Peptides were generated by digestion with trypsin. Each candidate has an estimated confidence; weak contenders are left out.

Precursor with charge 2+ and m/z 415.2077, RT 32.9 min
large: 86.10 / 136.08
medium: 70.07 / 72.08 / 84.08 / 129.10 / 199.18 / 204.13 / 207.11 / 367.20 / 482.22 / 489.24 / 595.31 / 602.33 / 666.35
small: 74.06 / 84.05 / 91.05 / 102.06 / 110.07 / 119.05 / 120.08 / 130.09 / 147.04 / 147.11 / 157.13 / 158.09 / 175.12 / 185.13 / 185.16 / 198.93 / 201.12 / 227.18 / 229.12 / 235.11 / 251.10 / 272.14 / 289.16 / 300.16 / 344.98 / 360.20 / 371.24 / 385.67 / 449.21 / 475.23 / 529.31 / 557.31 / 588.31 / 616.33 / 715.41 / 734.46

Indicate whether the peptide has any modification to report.
Modifications to report: none.

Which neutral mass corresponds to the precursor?
828.401 Da, the result of (m/z minus 1.00728) times 2.

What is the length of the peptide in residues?
7 residues in total.

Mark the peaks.
147.11  y1 +K
204.13  y2 +G
367.20  y3 +Y
482.22  y4 +D
595.31  y5 +L
666.35  y6 +A
235.11  b2 +YA
129.10  y1-H2O
130.09  y1-NH3
207.11  a2
157.13  int AL-CO
185.13  int AL
201.12  int LD-CO
229.12  int LD
300.16  int ALD
449.21  int LDYG
84.08  immonium K-NH3
86.10  immonium L/I
136.08  immonium Y

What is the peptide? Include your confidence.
{"YALDYGK": "99%"}

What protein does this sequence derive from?
Pyruvate kinase (A0A3Q0KH21), residues 504 to 510.

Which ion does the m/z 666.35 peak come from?
Peak at m/z 666.35, assigned y6: the last 6 residues (ALDYGK), charge 1+.